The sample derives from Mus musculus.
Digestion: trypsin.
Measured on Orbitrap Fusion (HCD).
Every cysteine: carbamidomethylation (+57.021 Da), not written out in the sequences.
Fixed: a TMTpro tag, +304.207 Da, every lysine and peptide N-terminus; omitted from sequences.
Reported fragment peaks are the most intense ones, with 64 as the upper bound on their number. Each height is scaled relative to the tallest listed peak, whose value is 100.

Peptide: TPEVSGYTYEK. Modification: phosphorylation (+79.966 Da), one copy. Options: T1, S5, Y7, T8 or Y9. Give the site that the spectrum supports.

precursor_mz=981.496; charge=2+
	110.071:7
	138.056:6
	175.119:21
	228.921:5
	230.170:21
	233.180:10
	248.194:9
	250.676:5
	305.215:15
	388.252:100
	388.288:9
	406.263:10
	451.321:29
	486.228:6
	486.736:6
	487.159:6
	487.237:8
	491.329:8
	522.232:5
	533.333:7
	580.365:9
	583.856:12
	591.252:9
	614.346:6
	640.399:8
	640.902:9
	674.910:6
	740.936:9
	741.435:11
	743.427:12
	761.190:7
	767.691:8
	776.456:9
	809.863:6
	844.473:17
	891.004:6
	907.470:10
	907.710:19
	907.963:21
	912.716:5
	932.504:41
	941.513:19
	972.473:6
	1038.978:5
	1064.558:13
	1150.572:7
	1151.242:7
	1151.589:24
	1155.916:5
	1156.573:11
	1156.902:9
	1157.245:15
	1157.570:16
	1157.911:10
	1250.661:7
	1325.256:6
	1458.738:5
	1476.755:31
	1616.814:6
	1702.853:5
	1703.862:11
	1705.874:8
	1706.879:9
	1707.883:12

It is on T1, making the peptide T[+79.9663]PEVSGYTYEK. When tested against y7 at 1151.589, y8 at 1250.661 and y10 at 1476.755, the placement at T1 holds and the placement at S5 does not. Fits T1, not Y7: y6 at 1064.558, y7 at 1151.589 and y10 at 1476.755. y4 at 844.473, y7 at 1151.589 and y10 at 1476.755 can be explained by T1 but not by T8.

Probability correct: 99%
Peaks accounted for: [(451.321, "y1"), (580.365, "y2"), (743.427, "y3"), (844.473, "y4"), (1064.558, "y6"), (1151.589, "y7"), (1250.661, "y8"), (1476.755, "y10"), (486.228, "b1"), (1458.738, "y10-H2O"), (614.346, "b3-H3PO4"), (932.504, "prec-H3PO4^2+"), (305.215, "whole tag")]